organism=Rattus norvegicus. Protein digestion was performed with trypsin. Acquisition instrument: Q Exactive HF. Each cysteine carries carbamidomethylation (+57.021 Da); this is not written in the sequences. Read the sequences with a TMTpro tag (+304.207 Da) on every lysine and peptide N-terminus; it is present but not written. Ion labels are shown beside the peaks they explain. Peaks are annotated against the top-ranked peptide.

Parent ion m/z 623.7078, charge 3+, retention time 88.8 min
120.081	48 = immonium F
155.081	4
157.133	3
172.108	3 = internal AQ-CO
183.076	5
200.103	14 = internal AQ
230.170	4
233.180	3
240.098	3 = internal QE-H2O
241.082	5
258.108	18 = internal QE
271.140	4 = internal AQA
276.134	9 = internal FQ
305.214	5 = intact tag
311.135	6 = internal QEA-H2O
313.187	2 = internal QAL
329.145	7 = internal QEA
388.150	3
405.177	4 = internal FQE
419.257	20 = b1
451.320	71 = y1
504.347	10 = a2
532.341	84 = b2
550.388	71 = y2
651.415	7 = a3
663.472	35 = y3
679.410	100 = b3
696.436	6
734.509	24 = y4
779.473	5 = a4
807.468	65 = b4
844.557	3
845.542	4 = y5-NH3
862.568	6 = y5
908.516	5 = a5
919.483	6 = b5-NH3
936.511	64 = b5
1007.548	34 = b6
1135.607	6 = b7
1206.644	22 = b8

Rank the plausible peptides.
1. NIFQEAQALVK [near certain]

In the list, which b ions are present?
b1, b2, b3, b4, b5, b6, b7 and b8.

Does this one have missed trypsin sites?
It has none.

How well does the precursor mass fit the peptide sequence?
The m/z calculates to 623.7078, so the error is -0.1 ppm.

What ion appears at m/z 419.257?
At m/z 419.257: b1, corresponding to the first residue (N), charge 1+.